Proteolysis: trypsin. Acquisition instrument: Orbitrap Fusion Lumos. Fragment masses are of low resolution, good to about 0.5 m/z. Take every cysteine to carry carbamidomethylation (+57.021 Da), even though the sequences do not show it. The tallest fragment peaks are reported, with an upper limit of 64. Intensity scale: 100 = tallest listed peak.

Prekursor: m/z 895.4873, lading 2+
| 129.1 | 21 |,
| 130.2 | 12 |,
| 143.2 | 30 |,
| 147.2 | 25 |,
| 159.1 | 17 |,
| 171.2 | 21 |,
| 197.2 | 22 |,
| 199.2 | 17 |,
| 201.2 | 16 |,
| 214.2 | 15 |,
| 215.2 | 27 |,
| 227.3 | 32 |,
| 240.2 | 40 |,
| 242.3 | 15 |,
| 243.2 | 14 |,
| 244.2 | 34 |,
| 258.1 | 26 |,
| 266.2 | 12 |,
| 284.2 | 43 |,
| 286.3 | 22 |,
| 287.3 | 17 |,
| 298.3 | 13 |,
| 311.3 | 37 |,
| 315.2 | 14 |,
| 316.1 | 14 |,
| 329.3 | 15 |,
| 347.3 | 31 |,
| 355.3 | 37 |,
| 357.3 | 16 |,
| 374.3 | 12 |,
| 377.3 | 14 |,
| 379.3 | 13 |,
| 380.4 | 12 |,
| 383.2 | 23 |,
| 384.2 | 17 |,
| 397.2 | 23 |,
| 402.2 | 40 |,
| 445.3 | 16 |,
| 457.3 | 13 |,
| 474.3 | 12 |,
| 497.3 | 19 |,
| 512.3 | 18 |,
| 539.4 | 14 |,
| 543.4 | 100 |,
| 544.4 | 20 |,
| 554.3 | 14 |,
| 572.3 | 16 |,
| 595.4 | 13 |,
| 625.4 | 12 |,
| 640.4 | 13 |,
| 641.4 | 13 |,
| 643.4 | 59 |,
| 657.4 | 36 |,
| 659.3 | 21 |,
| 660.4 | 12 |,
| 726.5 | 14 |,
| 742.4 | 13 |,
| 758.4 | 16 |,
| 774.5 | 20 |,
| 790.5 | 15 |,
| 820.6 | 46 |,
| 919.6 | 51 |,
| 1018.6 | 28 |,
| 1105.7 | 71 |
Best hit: GISAQDISVVYNPVSIK [firm]
Mods: none
Formula: C80H132N20O26
Theoretical neutral mass: 1788.9622 Da
Mass error: -1.2 ppm
Intensity explained: 44%
Bond coverage: 13 of 16
Interpreted peaks: 129.1 y1-H2O, 143.2 a2, 147.2 y1, 171.2 b2, 240.2 b3-H2O, 242.3 y2-H2O, 258.1 b3, 311.3 b4-H2O, 329.3 b4, 347.3 y3, 457.3 b5, 543.4 y5, 544.4 y5 13C, 554.3 b6-H2O, 572.3 b6, 640.4 y6-NH3, 657.4 y6, 820.6 y7, 919.6 y8, 1018.6 y9, 1105.7 y10